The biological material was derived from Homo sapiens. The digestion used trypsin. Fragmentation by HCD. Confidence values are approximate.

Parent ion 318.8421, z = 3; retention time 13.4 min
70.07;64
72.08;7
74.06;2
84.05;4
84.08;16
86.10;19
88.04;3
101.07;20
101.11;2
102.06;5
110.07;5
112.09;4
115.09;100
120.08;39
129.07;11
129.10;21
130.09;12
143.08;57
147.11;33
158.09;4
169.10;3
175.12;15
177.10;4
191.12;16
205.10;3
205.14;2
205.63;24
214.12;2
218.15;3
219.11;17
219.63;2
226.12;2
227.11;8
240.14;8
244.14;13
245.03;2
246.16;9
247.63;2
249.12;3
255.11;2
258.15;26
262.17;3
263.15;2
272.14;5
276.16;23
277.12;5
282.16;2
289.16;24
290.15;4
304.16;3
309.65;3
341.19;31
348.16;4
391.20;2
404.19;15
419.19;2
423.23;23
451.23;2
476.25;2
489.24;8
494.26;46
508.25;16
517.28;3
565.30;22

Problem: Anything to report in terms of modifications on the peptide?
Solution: No, nothing to report.

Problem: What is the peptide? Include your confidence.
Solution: SRPPLDNR
Confidence in the match: confident

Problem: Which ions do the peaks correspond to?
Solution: {"70.07": "imm P", "86.10": "imm L/I", "88.04": "imm D", "112.09": "imm R-NH3", "158.09": "y1-NH3", "175.12": "y1", "219.63": "b4^2+", "227.11": "b2-NH3", "244.14": "b2", "272.14": "y2-NH3", "289.16": "y2", "341.19": "b3", "404.19": "y3", "423.23": "int PPLD", "517.28": "y4"}